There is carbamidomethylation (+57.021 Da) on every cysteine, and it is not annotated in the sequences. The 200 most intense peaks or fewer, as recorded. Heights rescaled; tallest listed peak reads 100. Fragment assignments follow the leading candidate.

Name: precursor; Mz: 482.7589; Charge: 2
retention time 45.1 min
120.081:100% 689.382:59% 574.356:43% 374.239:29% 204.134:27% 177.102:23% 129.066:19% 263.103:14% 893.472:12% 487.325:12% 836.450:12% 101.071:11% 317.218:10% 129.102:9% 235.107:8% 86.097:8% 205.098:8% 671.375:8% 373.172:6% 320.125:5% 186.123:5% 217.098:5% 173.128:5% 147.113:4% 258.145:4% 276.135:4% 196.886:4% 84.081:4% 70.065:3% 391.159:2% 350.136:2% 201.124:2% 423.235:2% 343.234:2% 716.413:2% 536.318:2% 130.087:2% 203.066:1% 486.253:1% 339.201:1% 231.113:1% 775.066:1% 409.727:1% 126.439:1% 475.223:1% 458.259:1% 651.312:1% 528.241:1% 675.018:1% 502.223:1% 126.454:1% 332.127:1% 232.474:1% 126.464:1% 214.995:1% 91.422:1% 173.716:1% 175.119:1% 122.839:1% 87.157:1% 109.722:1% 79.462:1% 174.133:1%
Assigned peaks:
* 84.08 = Imm-K-NH3
* 86.10 = Imm-L/I
* 101.07 = a2
* 120.08 = Imm-F
* 129.07 = b2
* 129.10 = y1-H2O
* 130.09 = y1-NH3
* 147.11 = y1
* 173.13 = int. SL-CO
* 174.13 = int. SL-CO M+1
* 177.10 = int. GF-CO
* 186.12 = y2-H2O
* 201.12 = int. SL
* 203.07 = int. DS
* 204.13 = y2
* 205.10 = int. GF
* 235.11 = int. FD-CO
* 258.15 = int. SLG
* 263.10 = int. FD
* 276.14 = b3
* 317.22 = y3
* 320.13 = int. GFD
* 332.13 = int. FDS-H2O
* 350.14 = int. FDS
* 373.17 = int. DSLG
* 374.24 = y4
* 391.16 = b4
* 409.73 = y8-H2O(2+)
* 487.33 = y5
* 574.36 = y6
* 671.38 = y7-H2O
* 689.38 = y7
* 836.45 = y8
* 893.47 = y9
Possible identities:
1. AGFDSLGLGK	firm, 99%
Modified residues: none; Mass error: +0.7 ppm; Matched intensity: 92%; Bonds covered: 9 of 9; Taxon: Sordaria macrospora

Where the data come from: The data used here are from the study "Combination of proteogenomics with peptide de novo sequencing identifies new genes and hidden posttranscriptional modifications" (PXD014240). The material is from Sordaria macrospora. Sample details: strain: R19027 (wild type); genotype: wild type; genome: PRJNA391581; material: mycelium; time: 7 days; medium: BMM liquid medium; method: trypsin digestion, pH 8. Protease: trypsin.